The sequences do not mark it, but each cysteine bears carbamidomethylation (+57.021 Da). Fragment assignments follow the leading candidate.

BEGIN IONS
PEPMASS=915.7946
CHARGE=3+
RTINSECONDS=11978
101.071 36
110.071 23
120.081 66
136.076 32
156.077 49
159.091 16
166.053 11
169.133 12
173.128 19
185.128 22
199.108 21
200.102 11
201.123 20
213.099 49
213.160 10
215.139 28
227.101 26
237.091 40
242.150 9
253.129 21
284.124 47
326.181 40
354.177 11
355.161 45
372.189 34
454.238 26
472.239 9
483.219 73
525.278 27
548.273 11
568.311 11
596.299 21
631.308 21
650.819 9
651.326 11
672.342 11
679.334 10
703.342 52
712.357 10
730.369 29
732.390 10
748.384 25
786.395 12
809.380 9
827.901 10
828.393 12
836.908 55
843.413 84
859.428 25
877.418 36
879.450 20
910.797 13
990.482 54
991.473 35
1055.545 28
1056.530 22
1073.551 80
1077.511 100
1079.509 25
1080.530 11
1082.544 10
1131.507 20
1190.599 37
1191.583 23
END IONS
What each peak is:
1077.51	y10
843.41	y8
1073.55	b10
483.22	int PEGAQ
120.08	immonium F
836.91	y16++
990.48	y9
156.08	y1
213.10	y2
284.12	int PEG
355.16	int PEGA
326.18	y3
1190.60	y11
101.07	immonium Q
877.42	b8
730.37	b7-H2O
1055.55	b10-H2O
215.14	b2
525.28	y5
227.10	int EP
454.24	y4
748.38	b7
859.43	b8-H2O
110.07	immonium H
631.31	b6-H2O
199.11	int EP-CO
201.12	int TV
173.13	int TV-CO
828.39	y16-NH3++
786.40	y7
200.10	int AQ
548.27	b5
651.33	y12-NH3++
672.34	y6
827.90	y16-H2O++
242.15	int QL
650.82	y12-H2O++
First choice: LTGEFTVEPVPEGAQLSFGNFAQLGH - 99%
Modified residues: none
Chemical formula: C125H185N31O39
Calculated monoisotopic mass: 2744.3446 Da
Mass error: +6.3 ppm
Explained intensity: 71%
Protein's organism: Homo sapiens
Observed mass: 2744.362 Da

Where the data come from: This one is from Homo sapiens. Sample details: material: prostate tissue (FFPE radical prostatectomy); extract: whole cell protein extract, SAX fractionated; method: Super-SILAC spike-in reference, Q Exactive. Fragmented by HCD.